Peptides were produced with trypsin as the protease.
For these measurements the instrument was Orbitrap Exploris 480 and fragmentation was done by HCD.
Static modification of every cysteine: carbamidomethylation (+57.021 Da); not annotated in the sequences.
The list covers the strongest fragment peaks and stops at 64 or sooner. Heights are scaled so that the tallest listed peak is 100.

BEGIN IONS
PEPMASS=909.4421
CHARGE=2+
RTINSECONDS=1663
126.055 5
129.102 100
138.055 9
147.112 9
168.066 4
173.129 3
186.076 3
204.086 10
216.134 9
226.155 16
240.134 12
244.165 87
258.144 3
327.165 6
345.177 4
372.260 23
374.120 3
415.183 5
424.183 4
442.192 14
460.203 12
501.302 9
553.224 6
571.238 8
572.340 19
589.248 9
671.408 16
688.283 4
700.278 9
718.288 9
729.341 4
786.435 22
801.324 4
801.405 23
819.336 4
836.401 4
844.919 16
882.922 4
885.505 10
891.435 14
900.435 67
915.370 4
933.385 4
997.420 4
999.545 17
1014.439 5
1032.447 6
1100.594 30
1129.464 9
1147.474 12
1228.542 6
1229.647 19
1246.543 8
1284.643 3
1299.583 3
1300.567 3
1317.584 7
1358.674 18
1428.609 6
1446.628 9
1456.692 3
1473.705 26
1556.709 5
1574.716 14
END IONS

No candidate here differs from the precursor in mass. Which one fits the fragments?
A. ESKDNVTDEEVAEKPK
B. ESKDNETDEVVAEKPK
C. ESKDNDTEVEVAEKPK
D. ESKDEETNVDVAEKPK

The answer is D.

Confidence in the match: 0.99
What each peak is:
- y1-H2O, 129.102
- y2, 244.165
- prec-H2O 2+, 900.435
- y10, 1100.594
- y13, 1473.705
- y3, 372.260
- y14 2+, 801.405
- y7, 786.435
- y5, 572.340
- y11, 1229.647
- y12, 1358.674
- y9, 999.545
- y2-H2O, 226.155
- y6, 671.408
- y15 2+, 844.919
- b4-H2O, 442.192
- b14, 1574.716
- int(EK-H2O), 240.134
- b4, 460.203
- b10, 1147.474
- y8, 885.505
- y1, 147.112
- b10-H2O, 1129.464
- b6, 718.288
- b13, 1446.628
- b6-H2O, 700.278
- y4, 501.302
- b5, 589.248
- int(SK), 216.134
- b11, 1246.543
- b5-H2O, 571.238
- b12, 1317.584
- b9, 1032.447
- b13-H2O, 1428.609
- b3-H2O, 327.165
- b11-H2O, 1228.542
- b14-H2O, 1556.709
- int(DVAE), 415.183
- b9-H2O, 1014.439
- b8, 933.385
- b3, 345.177
- b8-H2O, 915.370
- b7, 819.336
- b7-H2O, 801.324
- int(EK), 258.144
- int(DEE), 374.120